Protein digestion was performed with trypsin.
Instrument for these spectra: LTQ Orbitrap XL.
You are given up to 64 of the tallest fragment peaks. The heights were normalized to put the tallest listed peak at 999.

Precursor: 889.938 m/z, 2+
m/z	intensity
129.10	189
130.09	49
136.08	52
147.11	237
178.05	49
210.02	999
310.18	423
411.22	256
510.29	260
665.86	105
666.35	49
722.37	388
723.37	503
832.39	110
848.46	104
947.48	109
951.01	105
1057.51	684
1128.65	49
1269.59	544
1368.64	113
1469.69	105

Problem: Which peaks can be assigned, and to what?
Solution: 147.11 -> y1, 310.18 -> y2, 411.22 -> y3, 510.29 -> y4, 722.37 -> y6, 947.48 -> y9, 665.86 -> y12 2+, 723.37 -> y13 2+, 832.39 -> b7, 1057.51 -> b10, 1269.59 -> b12, 1368.64 -> b13, 1469.69 -> b14, 129.10 -> y1-H2O, 130.09 -> y1-NH3, 136.08 -> Y immonium

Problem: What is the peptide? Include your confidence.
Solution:
* FADDRNIGPAPDVTYK, 99%